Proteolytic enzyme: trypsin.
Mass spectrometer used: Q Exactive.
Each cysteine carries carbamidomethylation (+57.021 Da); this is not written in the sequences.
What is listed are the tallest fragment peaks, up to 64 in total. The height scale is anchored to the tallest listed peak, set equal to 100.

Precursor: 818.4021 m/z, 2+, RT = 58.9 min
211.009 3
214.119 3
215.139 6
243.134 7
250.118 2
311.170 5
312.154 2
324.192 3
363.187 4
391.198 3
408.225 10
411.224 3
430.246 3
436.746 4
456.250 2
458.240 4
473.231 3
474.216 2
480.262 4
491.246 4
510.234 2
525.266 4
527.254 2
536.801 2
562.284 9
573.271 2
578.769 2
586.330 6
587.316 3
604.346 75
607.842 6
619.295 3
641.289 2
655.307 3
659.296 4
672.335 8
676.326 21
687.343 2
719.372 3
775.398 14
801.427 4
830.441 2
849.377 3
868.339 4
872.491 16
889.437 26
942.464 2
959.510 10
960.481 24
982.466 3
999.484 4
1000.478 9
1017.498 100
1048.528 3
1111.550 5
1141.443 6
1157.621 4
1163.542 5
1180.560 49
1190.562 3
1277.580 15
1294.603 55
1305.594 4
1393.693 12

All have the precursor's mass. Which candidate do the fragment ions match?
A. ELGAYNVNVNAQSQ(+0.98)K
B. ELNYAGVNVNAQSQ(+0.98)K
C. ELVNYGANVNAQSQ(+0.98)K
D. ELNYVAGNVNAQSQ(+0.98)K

C, i.e. ELVNYGANVNAQSQ(+0.98)K.

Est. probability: 95%
Assigned peaks:
mz,ion
214.119,int VN
215.139,a2
243.134,b2
324.192,b3-H2O
363.187,y3
456.250,b4
473.231,y4-H2O
474.216,y4-NH3
491.246,y4
562.284,y5
659.296,b6-NH3
676.326,b6
775.398,y7
889.437,y8
942.464,b9-H2O
960.481,b9
999.484,y10-H2O
1000.478,y10-NH3
1017.498,y10
1163.542,y11-NH3
1180.560,y11
1277.580,y12-NH3
1294.603,y12